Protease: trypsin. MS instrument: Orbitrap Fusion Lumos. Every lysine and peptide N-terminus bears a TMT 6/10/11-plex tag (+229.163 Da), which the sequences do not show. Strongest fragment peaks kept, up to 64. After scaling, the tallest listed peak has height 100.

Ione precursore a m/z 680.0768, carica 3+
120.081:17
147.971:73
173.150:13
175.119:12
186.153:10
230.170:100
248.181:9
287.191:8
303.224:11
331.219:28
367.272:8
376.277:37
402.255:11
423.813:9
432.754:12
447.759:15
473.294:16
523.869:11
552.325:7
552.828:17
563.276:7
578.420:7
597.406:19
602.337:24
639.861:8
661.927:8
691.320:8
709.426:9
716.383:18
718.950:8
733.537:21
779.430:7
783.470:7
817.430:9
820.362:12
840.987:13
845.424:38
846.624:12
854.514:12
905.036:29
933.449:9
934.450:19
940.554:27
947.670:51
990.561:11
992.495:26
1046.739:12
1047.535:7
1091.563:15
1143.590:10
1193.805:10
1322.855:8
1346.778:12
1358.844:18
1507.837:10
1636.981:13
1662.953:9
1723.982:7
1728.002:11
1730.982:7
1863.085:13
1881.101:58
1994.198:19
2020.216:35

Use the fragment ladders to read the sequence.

Precursor m/z 680.0768 at 3+ works out to 2037.209 Da neutral mass.

Take water plus a proton (19.018) as the start and read the y series from the C-terminus:
y1 376.277: +357.259 = K(+229.16)
y2 733.537: +357.260 = K(+229.16)
y3 846.624: +113.087 = L/I
y4 947.670: +101.046 = T
y5 1046.739: +99.069 = V
y6 1193.805: +147.066 = F
y7 1322.855: +129.050 = E
y? 1636.981: +314.126 = a gap that could be Q + W
Difference between MH+ and the last y ion: 401.23 = a gap that could be A + T, after taking off the terminal +229.16

b ions in order from the N-terminus, measured from a proton (1.007):
b1 331.219: +330.212 = T with the terminal +229.16
b2 402.255: +71.036 = A
b3 473.294: +71.039 = A
b4 602.337: +129.043 = E
b5 716.383: +114.046 = N
b6 845.424: +129.041 = E
b7 992.495: +147.071 = F
b8 1091.563: +99.068 = V
b? 1662.953: +571.390 = unidentified residues
From the last b ion to the whole peptide (MH+, less water): 357.25 = K(+229.16)

Peptide matched to the spectrum: TAAENEFVTLKK, computed mass 2037.208 Da. Caveat: nothing in these steps tells L from I.

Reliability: 0.99
What each peak is: 376.277 y1 +K | 733.537 y2 +K | 367.272 y2^2 | 846.624 y3 +L | 423.813 y3^2 | 947.670 y4 +T | 1046.739 y5 +V | 523.869 y5^2 | 1193.805 y6 +F | 597.406 y6^2 | 1322.855 y7 +E | 661.927 y7^2 | 718.950 y8^2 +N | 783.470 y9^2 +E | 1636.981 y10 +A | 854.514 y11^2 +A | 331.219 b1 +T | 402.255 b2 +A | 473.294 b3 +A | 602.337 b4 +E | 716.383 b5 +N | 845.424 b6 +E | 992.495 b7 +F | 1091.563 b8 +V | 1662.953 b11 +TLK | 303.224 a1 | 817.430 a6 | 120.081 imm(F) | 230.170 whole tag